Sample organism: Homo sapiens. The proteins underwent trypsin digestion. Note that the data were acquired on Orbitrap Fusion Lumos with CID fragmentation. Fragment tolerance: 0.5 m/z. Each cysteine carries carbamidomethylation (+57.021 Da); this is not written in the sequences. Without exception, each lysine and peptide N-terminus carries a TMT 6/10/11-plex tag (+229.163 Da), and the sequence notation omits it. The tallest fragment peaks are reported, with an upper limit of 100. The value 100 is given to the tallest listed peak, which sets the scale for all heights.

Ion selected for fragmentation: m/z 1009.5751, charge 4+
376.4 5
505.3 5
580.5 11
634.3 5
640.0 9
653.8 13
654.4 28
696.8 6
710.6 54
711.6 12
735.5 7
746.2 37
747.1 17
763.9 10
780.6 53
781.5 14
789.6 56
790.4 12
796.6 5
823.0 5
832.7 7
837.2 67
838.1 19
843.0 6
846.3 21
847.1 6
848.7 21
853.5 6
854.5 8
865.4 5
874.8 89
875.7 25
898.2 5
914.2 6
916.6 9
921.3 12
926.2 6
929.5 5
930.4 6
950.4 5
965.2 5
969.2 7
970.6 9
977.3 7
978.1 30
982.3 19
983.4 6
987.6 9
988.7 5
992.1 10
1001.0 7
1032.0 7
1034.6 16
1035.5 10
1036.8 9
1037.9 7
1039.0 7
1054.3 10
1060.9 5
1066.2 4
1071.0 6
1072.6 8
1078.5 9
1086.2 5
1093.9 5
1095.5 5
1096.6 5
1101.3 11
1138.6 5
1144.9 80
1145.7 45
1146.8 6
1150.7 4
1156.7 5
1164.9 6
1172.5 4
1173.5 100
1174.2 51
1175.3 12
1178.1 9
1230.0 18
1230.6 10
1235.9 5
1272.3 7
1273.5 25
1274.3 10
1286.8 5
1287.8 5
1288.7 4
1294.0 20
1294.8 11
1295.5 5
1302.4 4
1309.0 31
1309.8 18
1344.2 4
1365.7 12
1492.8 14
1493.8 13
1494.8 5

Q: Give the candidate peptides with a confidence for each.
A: SLKEENFIASIGPEVIKPVFDLGETEEK - 99%

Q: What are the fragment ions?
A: y1 = 376.4; y2 = 505.3; b6²⁺ = 580.5; y3 = 634.3; b7²⁺ = 653.8; b8²⁺ = 710.6; y4 = 735.5; b9²⁺ = 746.2; b10²⁺ = 789.6; b11²⁺ or y5-H2O = 846.3; b17³⁺ = 848.7; b12²⁺ = 874.8; b4 = 916.6; y6 = 921.3; y13²⁺ = 982.3; b14²⁺ = 987.6; y7 = 1034.6; y7 M+1 = 1035.5; b16²⁺ = 1093.9; b24³⁺ = 1101.3; y16²⁺ = 1144.9; y17²⁺ = 1173.5; y18²⁺ = 1230.0; b17²⁺ = 1272.3; y19²⁺ = 1273.5; y20²⁺ = 1309.0; y21²⁺ = 1365.7; y11 = 1492.8; y11 M+1 = 1493.8

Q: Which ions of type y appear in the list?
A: y1, y2, y3, y4, y6, y7, y11, y13, y16, y17, y18, y19, y20 and y21.

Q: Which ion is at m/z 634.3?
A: Peak at m/z 634.3, assigned y3: the last 3 residues (EEK), charge 1+.

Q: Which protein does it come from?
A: Isoform 2 of MAP kinase-activating death domain protein (MADD, Q8WXG6-2), residues 1110 to 1137 (not unique: other genes encoding it, 4).

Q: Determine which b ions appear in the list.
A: b4, b6, b7, b8, b9, b10, b12, b14, b16, b17 and b24.